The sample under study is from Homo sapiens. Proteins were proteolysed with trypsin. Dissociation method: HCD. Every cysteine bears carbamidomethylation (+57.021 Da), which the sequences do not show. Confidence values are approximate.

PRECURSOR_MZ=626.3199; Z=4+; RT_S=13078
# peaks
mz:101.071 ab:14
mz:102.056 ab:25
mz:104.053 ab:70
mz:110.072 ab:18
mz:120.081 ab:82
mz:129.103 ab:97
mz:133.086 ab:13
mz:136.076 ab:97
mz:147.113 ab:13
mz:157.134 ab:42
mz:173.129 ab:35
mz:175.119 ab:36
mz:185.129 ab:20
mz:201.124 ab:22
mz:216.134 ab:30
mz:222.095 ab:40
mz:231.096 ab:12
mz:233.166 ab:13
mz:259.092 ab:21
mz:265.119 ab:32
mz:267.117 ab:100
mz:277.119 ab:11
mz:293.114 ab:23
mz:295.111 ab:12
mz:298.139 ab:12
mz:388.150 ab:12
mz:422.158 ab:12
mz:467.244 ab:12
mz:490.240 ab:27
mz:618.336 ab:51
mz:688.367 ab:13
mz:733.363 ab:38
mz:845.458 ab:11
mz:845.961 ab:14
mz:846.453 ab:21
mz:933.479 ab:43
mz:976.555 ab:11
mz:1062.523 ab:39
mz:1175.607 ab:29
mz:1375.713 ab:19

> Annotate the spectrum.
102.06 immonium E; 104.05 immonium M; 120.08 immonium F; 136.08 immonium Y; 173.13 internal-LS-CO; 175.12 y1; 201.12 internal-LS; 216.13 internal-SK; 231.10 internal-EE-CO; 259.09 internal-EE; 265.12 internal-YE-CO; 267.12 a2; 277.12 internal-EF; 293.11 internal-YE; 295.11 b2; 422.16 internal-YEE; 467.24 y7(2+); 490.24 y3; 618.34 y4; 688.37 y11(2+); 733.36 y5; 845.46 y14(2+); 845.96 y14(2+) isotope; 846.45 y6; 933.48 y7; 1062.52 y8; 1175.61 y9; 1375.71 y11

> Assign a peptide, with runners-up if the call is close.
MYEEFLSKVSILESLDKWER [very high]

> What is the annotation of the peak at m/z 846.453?
mz=846.453; ion=y6; description=the last 6 residues (LDKWER), charge 1+

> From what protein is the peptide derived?
cAMP-dependent protein kinase type I-alpha regulatory subunit (PRKAR1A, P10644), residues 245 to 264.

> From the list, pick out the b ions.
b2.

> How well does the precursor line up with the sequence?
Against the calculated m/z of 626.3201, the error is -0.3 ppm.